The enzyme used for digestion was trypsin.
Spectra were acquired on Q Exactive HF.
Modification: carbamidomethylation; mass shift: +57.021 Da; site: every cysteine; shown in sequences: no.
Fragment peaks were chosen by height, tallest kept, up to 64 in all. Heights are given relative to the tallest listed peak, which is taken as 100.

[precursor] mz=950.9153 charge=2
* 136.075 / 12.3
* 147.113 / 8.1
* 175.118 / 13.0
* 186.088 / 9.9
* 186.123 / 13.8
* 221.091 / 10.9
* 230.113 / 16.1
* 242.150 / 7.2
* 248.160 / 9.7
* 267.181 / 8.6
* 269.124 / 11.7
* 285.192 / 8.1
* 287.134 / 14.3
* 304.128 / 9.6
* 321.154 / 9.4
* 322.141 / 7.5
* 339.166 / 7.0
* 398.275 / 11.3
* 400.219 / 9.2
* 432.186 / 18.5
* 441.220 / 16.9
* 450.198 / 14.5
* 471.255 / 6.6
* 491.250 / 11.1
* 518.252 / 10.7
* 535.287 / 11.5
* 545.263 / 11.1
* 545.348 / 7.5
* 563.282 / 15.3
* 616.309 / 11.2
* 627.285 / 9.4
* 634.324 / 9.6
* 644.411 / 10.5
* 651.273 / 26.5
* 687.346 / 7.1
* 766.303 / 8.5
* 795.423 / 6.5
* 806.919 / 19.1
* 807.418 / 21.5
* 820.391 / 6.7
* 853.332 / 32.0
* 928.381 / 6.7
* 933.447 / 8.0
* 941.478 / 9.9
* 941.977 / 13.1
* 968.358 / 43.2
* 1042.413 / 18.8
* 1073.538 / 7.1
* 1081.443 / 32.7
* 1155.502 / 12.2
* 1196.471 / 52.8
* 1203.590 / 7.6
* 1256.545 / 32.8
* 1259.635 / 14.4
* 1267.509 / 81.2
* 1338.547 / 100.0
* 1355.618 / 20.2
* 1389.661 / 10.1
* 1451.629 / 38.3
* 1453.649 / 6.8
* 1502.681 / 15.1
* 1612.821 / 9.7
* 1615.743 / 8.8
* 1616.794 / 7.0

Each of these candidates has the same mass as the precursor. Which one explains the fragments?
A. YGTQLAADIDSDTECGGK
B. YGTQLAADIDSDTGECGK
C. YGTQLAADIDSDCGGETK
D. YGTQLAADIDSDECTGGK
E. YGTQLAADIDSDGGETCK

C (YGTQLAADIDSDCGGETK). Matches (b and y ions) = 16 for A, 16 for B, 18 for C, 16 for D and 16 for E.

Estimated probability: 0.99
What each peak is:
136.08 imm Y
147.11 y(1)
221.09 b(2)
230.11 internal TQ
242.15 internal QL
248.16 y(2)
269.12 internal GTQ-18
287.13 internal GTQ
304.13 b(3)-18
322.14 b(3)
400.22 internal GTQL
432.19 b(4)-18
450.20 b(4)
491.25 y(5)
535.29 a(5)
545.26 b(5)-18
563.28 b(5)
616.31 b(6)-18
634.32 b(6)
651.27 y(6)
687.35 b(7)-18
766.30 y(7)
820.39 b(8)
853.33 y(8)
968.36 y(9)
1081.44 y(10)
1196.47 y(11)
1267.51 y(12)
1338.55 y(13)
1451.63 y(14)
Likely also present: GKVLFVTINADDADHER (2+), giving y(1) 175.12, b(2) 186.12, b(3) 285.19, b(4) 398.28, y(3) 441.22, b(5) 545.35, y(5) 627.29, b(6) 644.41, y(8) 928.38, y(9) 1042.41, y(10) 1155.50, y(11) 1256.55, y(12) 1355.62, y(13) 1502.68